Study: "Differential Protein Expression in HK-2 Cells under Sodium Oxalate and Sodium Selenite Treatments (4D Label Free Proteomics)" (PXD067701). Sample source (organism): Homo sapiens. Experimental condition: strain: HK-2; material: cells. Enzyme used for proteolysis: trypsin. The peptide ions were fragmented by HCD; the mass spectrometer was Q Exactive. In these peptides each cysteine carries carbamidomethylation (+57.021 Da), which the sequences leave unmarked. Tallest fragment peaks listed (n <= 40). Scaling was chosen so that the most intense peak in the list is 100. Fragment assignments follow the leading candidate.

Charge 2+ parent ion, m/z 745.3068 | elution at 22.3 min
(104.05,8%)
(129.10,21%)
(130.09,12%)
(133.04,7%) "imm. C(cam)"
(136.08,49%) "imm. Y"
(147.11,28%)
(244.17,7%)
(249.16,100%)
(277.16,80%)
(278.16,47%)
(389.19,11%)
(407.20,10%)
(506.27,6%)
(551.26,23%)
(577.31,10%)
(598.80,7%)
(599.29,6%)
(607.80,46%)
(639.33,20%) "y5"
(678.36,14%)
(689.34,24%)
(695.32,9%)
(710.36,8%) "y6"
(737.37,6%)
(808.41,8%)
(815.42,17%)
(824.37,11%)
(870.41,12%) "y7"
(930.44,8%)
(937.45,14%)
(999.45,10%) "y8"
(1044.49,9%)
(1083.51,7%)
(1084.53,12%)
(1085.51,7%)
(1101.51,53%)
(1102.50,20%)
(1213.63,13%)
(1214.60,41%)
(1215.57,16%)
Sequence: DSCQECAPGFYR
Confidence: medium, 70%
Alternatives: other (very low, 30%)